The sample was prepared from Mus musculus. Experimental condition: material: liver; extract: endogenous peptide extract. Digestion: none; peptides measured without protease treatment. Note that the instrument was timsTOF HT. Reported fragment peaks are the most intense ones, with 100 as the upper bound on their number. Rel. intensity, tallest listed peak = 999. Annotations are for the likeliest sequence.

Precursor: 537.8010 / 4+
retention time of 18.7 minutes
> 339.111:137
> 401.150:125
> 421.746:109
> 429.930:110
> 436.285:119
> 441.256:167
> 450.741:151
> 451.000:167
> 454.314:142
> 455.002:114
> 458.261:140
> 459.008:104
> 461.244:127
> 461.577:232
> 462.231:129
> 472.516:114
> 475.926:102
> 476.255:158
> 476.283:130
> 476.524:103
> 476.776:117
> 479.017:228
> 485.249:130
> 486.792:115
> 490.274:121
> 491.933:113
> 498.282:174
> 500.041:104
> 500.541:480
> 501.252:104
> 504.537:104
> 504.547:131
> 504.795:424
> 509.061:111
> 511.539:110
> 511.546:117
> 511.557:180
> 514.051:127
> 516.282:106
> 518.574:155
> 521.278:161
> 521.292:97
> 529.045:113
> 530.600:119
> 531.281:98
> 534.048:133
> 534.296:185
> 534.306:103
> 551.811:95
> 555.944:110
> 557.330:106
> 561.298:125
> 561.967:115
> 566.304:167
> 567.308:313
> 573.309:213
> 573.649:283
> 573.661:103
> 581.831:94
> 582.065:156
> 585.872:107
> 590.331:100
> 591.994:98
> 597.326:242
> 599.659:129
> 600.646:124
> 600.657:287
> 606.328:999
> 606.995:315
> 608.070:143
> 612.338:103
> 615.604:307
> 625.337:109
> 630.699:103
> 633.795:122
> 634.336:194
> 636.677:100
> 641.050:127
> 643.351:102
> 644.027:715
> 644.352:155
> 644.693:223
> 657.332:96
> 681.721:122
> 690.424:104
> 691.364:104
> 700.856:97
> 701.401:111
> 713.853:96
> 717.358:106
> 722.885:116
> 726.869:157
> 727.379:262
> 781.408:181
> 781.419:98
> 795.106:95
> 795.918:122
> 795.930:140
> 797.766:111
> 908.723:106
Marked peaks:
429.930 → y11+++
441.256 → b5
498.282 → b6 +G
634.336 → b12++
691.364 → b13++ +N
461.244 → b13+++
726.869 → b14++ +A
530.600 → b15+++ +H
573.309 → b16+++ +K
606.328 → b17+++ +V
644.027 → b18+++ +L
681.721 → b19+++ +L
557.330 → y10-H2O++
625.337 → b12-H2O++
First choice: RGAVGGTFDRLHNAHKVLLS 99%
Modified residues: none; Error: +1.7 ppm; Explained intensity: 21%; Backbone bonds with an ion: 11 of 19; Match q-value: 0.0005; Protein match: Bifunctional coenzyme A synthase (Coasy, Q9DBL7); Organism: Mus musculus; Measured neutral mass: 2147.175 Da